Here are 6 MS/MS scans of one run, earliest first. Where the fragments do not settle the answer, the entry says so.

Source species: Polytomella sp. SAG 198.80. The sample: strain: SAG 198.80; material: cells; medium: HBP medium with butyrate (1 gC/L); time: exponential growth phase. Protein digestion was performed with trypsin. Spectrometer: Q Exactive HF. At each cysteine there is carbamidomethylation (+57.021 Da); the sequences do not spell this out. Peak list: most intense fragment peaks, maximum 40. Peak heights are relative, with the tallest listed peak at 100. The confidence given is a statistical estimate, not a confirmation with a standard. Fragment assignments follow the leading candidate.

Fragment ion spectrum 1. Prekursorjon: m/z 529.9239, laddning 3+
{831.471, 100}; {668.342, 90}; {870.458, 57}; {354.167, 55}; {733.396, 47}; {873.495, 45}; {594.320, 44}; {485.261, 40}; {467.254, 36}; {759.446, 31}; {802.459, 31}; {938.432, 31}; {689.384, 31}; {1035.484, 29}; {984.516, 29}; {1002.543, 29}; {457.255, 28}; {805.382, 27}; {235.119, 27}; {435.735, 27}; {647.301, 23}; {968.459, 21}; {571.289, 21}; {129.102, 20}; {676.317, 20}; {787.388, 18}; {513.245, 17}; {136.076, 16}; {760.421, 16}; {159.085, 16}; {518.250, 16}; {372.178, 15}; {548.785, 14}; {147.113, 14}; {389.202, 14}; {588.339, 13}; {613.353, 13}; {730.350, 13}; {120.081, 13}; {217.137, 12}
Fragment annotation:
  668.342 y6
  968.459 y8
  571.289 y5
  129.102 y1-H2O
  136.076 imm(Y)
  548.785 y9++
  147.113 y1
  120.081 imm(F)
  217.137 a2
Rank 1: IMMDKYHPGYFGK isolated at M+1 - 0.80; else something unlisted - 0.20

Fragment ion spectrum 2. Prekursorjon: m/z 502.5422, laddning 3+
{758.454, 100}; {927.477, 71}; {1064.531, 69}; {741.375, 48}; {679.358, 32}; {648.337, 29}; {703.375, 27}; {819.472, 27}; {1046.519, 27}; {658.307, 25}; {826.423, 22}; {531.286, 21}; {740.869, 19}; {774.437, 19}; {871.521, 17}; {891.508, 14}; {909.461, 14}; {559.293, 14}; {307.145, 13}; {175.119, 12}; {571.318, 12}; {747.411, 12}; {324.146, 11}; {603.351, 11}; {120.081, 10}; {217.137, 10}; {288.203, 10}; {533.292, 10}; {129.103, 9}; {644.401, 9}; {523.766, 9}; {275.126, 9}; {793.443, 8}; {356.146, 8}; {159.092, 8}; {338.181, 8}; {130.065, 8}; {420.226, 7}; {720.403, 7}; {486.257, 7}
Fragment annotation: nothing assigned
Rank 1: not identified

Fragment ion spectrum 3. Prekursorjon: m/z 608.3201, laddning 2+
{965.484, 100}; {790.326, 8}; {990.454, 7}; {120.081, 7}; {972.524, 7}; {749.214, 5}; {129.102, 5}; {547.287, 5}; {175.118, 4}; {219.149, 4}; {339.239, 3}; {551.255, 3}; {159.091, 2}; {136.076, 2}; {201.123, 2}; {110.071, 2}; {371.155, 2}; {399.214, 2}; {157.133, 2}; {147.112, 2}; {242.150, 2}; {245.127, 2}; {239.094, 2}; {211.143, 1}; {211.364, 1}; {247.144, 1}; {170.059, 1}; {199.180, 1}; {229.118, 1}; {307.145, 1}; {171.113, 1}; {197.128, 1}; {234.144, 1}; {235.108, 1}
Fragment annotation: nothing assigned
Rank 1: unassigned

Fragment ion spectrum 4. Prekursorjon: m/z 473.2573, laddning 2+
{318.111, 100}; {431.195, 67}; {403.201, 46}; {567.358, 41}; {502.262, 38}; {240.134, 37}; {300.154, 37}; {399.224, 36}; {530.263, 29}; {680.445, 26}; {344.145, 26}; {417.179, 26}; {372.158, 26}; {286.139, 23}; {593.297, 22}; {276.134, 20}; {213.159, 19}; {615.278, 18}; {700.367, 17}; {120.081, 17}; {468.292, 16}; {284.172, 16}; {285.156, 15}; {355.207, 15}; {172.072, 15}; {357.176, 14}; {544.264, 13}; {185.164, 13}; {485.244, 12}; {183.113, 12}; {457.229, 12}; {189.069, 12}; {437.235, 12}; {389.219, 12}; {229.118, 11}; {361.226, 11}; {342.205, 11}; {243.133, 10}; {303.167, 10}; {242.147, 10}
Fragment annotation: nothing assigned
Rank 1: unassigned

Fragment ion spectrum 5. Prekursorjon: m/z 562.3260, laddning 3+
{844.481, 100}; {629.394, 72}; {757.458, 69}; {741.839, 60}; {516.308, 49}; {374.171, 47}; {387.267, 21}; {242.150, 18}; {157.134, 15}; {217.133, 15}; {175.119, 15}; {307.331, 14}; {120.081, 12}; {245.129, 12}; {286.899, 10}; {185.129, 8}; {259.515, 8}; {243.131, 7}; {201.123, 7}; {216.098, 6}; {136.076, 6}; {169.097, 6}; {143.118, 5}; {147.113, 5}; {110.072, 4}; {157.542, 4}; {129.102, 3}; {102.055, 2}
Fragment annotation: nothing assigned
Rank 1: unidentified

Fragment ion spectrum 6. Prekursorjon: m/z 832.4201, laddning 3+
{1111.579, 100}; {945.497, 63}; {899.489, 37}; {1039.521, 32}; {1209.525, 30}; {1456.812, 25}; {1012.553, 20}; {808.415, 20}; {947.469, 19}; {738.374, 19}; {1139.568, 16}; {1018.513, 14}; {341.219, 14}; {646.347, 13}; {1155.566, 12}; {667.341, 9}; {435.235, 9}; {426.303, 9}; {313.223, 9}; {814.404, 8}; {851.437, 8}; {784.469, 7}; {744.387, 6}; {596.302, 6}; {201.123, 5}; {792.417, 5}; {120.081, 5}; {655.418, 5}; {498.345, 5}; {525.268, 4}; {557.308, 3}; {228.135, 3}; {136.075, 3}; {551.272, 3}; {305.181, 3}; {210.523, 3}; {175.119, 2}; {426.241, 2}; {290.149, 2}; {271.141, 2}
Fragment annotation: nothing assigned
Rank 1: not identified